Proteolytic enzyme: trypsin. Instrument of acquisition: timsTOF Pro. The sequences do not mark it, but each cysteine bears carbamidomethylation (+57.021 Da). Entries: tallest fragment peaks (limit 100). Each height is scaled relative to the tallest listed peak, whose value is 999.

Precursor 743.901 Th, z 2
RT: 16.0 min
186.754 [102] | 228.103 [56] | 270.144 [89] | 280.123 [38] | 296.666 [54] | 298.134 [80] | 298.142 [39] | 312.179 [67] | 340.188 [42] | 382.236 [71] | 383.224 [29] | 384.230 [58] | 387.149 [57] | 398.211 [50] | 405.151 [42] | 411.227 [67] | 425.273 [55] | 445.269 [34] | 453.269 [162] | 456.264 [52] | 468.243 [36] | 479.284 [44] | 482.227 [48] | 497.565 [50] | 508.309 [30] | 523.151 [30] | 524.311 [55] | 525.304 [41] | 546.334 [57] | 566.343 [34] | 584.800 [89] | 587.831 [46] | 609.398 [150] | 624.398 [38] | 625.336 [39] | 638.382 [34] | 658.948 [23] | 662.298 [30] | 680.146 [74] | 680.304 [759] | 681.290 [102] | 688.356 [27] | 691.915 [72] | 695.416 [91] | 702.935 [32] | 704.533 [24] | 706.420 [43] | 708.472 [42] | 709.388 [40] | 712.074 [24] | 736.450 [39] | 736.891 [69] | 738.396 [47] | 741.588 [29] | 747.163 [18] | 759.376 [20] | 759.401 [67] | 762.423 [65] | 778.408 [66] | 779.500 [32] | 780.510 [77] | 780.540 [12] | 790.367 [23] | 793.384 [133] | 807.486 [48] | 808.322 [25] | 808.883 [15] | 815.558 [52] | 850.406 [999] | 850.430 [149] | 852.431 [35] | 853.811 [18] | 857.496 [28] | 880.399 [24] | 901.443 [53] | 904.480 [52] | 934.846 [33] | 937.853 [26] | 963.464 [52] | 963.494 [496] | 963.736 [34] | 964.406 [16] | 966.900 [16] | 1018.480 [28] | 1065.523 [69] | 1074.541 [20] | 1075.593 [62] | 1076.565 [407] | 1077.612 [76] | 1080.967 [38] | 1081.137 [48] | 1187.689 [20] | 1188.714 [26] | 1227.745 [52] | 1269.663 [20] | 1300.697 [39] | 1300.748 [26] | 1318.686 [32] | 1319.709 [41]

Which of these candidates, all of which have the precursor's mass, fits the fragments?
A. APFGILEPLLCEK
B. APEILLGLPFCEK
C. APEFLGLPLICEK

It's B: APEILLGLPFCEK. Matching the b and y ions to the spectrum gives 2 for A, 10 for B and 3 for C.

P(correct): 99%
Ion assignments: 270.14 a3, 280.12 b3-H2O, 298.14 b3, 383.22 a4, 411.23 b4, 453.27 int PEIL, 524.31 b5, 662.30 y5-H2O, 680.30 y5, 779.50 a8, 793.38 y6, 807.49 b8, 850.41 y7, 963.49 y8, 1076.57 y9, 1300.70 y11-H2O, 1318.69 y11